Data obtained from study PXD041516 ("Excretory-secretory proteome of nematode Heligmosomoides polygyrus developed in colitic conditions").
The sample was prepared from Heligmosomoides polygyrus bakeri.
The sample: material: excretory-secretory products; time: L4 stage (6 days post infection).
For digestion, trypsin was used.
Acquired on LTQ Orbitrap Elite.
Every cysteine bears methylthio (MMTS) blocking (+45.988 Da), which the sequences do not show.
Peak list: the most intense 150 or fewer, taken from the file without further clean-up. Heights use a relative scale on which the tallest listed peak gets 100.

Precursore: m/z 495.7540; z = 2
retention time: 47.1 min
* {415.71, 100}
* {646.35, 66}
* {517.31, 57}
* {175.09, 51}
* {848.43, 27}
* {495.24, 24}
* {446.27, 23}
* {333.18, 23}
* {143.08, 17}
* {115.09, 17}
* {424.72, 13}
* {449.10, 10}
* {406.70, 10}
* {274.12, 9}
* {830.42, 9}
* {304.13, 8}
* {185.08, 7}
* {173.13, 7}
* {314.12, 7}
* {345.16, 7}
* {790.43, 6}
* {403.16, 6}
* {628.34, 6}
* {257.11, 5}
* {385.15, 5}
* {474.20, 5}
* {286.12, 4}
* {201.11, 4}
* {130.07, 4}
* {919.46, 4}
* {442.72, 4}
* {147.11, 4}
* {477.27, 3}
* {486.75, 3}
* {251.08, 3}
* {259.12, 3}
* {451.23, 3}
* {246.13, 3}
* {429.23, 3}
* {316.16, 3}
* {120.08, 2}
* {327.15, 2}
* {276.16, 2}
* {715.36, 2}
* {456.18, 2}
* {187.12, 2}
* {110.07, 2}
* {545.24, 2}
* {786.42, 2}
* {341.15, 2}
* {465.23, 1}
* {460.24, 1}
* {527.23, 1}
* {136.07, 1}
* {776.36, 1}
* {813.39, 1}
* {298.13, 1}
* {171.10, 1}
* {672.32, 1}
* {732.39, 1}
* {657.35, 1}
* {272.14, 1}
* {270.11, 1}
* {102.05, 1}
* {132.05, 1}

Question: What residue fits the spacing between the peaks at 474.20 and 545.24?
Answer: A difference of 71.04 is observed; it matches alanine (A), residue mass 71.04.

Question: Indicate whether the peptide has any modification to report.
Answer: Yes. To report: oxidation on W3.

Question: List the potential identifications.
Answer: AAW[Oxidation]EALGTR (confidence 0.90)

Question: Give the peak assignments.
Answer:
y(7)-H2O++ 415.71
y(6)+ 646.35
y(5)+ 517.31
y(7)+ 848.43
y(4)+ 446.27
y(3)+ 333.18
b(2)+ 143.08
a(2)+ 115.09
y(7)++ 424.72
y(7)-H2O+ 830.42
int(AW[Oxidation]E) 403.16
y(6)-H2O+ 628.34
int(AW[Oxidation]E-H2O) 385.15
b(4)+ 474.20
y(8)+ 919.46
parent-H2O++ 486.75
y(8)-H2O++ 451.23
y(3)-NH3+ 316.16
b(3)-H2O+ 327.15
b(4)-H2O+ 456.18
b(5)+ 545.24
y(8)++ 460.24
b(5)-H2O+ 527.23
E immonium 102.05

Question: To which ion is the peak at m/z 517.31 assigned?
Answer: m/z 517.31: y(5)+, the last 5 residues (ALGTR), charge 1+.

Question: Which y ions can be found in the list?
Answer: y3, y4, y5, y6, y7 and y8.